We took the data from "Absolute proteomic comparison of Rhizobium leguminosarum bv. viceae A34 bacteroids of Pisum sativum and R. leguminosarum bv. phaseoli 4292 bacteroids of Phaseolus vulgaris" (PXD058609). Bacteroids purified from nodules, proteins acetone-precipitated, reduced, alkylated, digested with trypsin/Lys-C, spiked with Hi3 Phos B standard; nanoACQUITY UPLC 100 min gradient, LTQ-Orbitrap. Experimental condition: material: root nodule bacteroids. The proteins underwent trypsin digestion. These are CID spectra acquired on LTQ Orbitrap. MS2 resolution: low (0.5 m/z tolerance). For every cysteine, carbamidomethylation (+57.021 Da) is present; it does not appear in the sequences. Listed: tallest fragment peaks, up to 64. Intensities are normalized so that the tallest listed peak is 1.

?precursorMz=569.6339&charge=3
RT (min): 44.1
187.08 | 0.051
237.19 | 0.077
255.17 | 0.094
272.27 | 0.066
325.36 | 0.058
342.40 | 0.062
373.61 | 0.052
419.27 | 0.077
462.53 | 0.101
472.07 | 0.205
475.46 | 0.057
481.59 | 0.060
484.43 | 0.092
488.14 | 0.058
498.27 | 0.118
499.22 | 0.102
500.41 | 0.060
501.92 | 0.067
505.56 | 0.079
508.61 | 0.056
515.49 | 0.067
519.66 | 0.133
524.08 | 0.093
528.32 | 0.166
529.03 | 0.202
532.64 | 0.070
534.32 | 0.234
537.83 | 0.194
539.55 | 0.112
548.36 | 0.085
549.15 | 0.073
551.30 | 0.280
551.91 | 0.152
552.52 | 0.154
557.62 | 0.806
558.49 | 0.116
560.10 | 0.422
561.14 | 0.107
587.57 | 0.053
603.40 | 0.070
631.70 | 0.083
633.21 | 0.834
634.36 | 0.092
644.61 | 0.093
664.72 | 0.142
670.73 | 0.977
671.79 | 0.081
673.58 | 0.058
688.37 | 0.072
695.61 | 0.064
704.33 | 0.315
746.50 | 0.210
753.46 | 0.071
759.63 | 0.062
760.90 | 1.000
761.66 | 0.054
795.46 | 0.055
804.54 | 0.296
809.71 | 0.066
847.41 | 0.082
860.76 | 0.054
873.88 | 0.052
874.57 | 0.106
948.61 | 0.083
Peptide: VSISKEN(+0.98)TTIVDGSGAK (confidence 0.90)
Modified residues: deamidation on N7
Elemental formula: C71H123N19O29
Theoretical neutral mass: 1705.8734 Da
Neutral mass: 1705.880 Da
Stretches of unproven order: S4-K5, E6-N7, S14-K17
Peak identities: {"187.08": "b2", "272.27": "a3", "419.27": "y5", "481.59": "b9++", "498.27": "b5-NH3", "515.49": "b5", "529.03": "b10-H2O++", "534.32": "y6", "537.83": "b10++", "587.57": "b11++", "633.21": "y7", "634.36": "y7 M+1", "644.61": "b6 or b12++", "673.58": "b13++", "704.33": "y14++", "746.50": "y8", "759.63": "b7", "760.90": "y15++", "804.54": "y16++", "847.41": "y9", "948.61": "y10"}